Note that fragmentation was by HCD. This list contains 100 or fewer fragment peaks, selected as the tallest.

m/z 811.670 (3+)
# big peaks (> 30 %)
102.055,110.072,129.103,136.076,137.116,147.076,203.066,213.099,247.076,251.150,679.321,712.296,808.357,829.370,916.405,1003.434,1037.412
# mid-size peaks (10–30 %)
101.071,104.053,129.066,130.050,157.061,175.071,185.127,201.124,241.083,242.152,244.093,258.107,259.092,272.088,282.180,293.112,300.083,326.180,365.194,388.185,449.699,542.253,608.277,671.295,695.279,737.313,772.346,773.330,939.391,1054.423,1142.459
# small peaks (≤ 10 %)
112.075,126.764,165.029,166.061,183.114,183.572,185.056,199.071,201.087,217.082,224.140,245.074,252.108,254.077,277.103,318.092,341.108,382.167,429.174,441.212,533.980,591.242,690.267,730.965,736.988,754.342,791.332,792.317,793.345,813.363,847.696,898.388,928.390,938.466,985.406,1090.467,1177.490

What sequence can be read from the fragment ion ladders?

Precursor (3+) at m/z 811.670: neutral mass 2431.988 Da.

y ladder from the C-terminus, baseline water + proton = 19.018:
y2 213.099: +194.081 = a gap that could be G + H
y3 326.180: +113.081 = L/I
y4 441.212: +115.032 = D
y5 542.253: +101.041 = T
y6 671.295: +129.042 = E
y7 772.346: +101.051 = T
y8 829.370: +57.024 = G
y9 916.405: +87.035 = S
y10 1003.434: +87.029 = S
y11 1090.467: +87.033 = S
y12 1177.490: +87.023 = S
The whole peptide (MH+) lies 1255.51 above the last y ion, matching an open gap

Starting from a proton (1.007), the b series reads from the N-terminus:
b2 251.150: +250.143 = a gap that could be H + L/I
b3 365.194: +114.044 = N
b5 608.277: +243.083 = a gap that could be D + Q, or E + N, or G + W
b6 679.321: +71.044 = A
b7 808.357: +129.036 = E
b8 939.391: +131.034 = M
b9 1054.423: +115.032 = D

From b 1054.423, y 1177.490 and the neutral mass: 202.09 = a gap that could be A + M, or T + T

Putting the steps together: [250.143]N[243.083]AEMD[202.09]SSSSGTETDL[194.081]. This is not a full sequence. L = Leu or Ile.

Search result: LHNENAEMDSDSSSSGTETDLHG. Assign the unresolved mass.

LH weighs 250.143, for the gap of 250.143.
EN weighs 243.086, for the gap of 243.083.
SD weighs 202.059, for the gap of 202.09.
HG weighs 194.080, for the gap of 194.081.
The peptide's calculated mass is 2431.967 Da.

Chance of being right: 0.99
Peak annotations:
102.055,immonium E
104.053,immonium M
110.072,immonium H
147.076,internal-SS-28
157.061,internal-SS-18
175.071,internal-SS
185.056,internal-DS-18
199.071,internal-TD-18
201.087,internal-AE
203.066,internal-DS
213.099,y_2
217.082,internal-TD
244.093,internal-NE
247.076,internal-MD
251.150,b_2
252.108,internal-HN
300.083,internal-DSD-18
318.092,internal-DSD
326.180,y_3
365.194,b_3
429.174,internal-NENA
441.212,y_4
449.699,y_9-18^2+
542.253,y_5
591.242,b_5-17
608.277,b_5
671.295,y_6
679.321,b_6
690.267,y_20^3+
754.342,y_7-18
772.346,y_7
791.332,b_7-17
808.357,b_7
829.370,y_8
898.388,y_9-18
916.405,y_9
939.391,b_8
985.406,y_10-18
1003.434,y_10
1037.412,b_9-17
1054.423,b_9
1090.467,y_11
1177.490,y_12